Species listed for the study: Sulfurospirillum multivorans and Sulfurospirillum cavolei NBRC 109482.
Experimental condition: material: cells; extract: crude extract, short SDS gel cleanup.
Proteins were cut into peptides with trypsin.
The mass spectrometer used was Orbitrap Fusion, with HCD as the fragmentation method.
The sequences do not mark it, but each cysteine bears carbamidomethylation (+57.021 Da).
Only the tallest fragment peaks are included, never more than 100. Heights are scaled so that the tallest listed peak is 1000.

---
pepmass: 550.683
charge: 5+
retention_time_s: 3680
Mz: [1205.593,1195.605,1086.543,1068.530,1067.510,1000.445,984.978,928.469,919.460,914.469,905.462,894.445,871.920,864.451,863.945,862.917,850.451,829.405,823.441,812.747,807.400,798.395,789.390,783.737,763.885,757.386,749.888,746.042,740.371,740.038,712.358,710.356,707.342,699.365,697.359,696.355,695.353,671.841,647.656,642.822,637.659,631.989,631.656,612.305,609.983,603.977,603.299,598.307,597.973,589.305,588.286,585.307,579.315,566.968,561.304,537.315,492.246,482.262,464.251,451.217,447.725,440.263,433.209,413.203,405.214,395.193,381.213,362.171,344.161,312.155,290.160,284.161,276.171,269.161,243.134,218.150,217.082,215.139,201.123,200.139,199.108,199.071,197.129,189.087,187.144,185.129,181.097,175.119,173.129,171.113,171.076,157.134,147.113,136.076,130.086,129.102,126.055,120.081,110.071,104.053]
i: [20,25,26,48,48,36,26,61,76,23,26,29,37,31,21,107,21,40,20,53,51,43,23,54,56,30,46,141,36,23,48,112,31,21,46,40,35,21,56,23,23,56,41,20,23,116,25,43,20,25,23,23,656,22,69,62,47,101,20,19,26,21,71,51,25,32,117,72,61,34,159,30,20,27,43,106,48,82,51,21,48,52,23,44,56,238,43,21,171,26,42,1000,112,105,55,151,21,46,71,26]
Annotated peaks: y1 +K at 147.113 | y2 +A at 218.150 | y3 +Y at 381.213 | y4 +T at 482.262 | y5 +P at 579.315 | y5++ at 290.160 | y6 +M at 710.356 | y7 +I at 823.441 | y9 +DE at 1067.510 | y10 +K at 1195.605 | y10++ at 598.307 | y11++ +F at 671.841 | y12++ +H at 740.371 | y18+++ at 712.358 | y19+++ +T at 746.042 | y20+++ +I at 783.737 | y21+++ +S at 812.747 | b2 +AI at 185.129 | y1-H2O at 129.102 | y1-NH3 at 130.086 | y2-H2O at 200.139 | y2-NH3 at 201.123 | y4-H2O at 464.251 | y5-H2O at 561.304 | y10-H2O++ at 589.305 | a2 at 157.134 | internal-PT-CO at 171.113 | internal-PT-H2O at 181.097 | internal-IT-CO at 187.144 | internal-ES-CO at 189.087 | internal-IT-H2O at 197.129 | internal-ES-H2O at 199.071 | internal-PT at 199.108 | internal-IT at 215.139 | internal-ES at 217.082 | internal-IE at 243.134 | internal-FK at 276.171 | internal-PTY-H2O at 344.161 | internal-PTY at 362.171 | internal-PTYA at 433.209 | imm(M) at 104.053 | imm(H) at 110.071 | imm(F) at 120.081 | imm(Y) at 136.076
Sequences that fit:
* AIESITLDREAAHFKDEIMPTYAK - secure, 99%
Modifications: none; Elemental formula: C122H193N31O39S; Protein's organism: Sulfurospirillum multivorans; Neutral mass: 2748.379 Da